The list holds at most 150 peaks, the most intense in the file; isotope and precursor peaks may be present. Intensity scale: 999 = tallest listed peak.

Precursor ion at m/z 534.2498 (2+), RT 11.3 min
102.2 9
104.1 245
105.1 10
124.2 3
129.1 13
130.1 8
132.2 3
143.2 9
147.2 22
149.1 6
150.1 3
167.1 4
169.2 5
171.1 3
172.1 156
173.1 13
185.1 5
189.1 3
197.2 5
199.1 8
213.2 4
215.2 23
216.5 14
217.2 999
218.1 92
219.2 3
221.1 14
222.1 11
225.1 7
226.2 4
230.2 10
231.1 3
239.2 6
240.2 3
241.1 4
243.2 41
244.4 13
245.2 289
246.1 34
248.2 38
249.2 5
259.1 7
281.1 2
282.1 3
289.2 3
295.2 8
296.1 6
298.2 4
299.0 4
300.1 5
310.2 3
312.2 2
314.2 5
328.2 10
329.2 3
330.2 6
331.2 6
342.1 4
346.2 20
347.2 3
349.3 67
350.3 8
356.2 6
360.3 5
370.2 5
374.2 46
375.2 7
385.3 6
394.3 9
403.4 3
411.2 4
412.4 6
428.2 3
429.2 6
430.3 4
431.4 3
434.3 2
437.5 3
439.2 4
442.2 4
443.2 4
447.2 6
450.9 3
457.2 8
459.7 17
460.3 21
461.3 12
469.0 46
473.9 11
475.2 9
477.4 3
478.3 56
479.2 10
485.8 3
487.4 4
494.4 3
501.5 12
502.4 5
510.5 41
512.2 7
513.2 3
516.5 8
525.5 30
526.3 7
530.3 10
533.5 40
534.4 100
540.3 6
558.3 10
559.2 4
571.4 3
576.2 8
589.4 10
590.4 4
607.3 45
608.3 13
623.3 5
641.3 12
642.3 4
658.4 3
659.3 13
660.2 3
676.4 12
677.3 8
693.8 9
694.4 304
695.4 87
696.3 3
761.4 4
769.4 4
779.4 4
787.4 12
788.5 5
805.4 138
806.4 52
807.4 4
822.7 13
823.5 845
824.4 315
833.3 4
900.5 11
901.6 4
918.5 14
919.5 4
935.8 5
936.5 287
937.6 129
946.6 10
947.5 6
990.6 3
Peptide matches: {"MLESEETTK": "99%"}
Calculated mass: 1066.4852 Da
Precursor error: -0.2 ppm
Backbone bonds with an ion: 8 of 8
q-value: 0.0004
Residues whose order the peaks leave open: none
Peak identities:
147.2  y(1)
248.2  y(2)
349.3  y(3)
478.3  y(4)
607.3  y(5)
694.4  y(6)
823.5  y(7)
936.5  y(8)
469.0  y(8)++
245.2  b(2)
374.2  b(3)
460.3  y(4)-H2O
805.4  y(7)-H2O
217.2  a(2)
525.5  precursor-H2O++
350.3  y(3) M+1
375.2  b(3) M+1
479.2  y(4) M+1
608.3  y(5) M+1
695.4  y(6) M+1
824.4  y(7) M+1
937.6  y(8) M+1

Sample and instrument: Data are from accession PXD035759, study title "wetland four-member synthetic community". Recorded for this sample: organism: Ruminiclostridium cellulolyticum + Desulfovibrio vulgaris + Methanospirillum hungatei + Methanosaeta concilii; strain: H10 + Hildenborough + JF-1 + GP6; material: cells (quad-culture cell pellet); medium: modified VM medium with 10 g/L cellulose. Peptides were generated by digestion with trypsin. Instrument and fragmentation method: LTQ Orbitrap Elite, HCD. Fragments were measured at unit resolution, so match them within 0.5 m/z.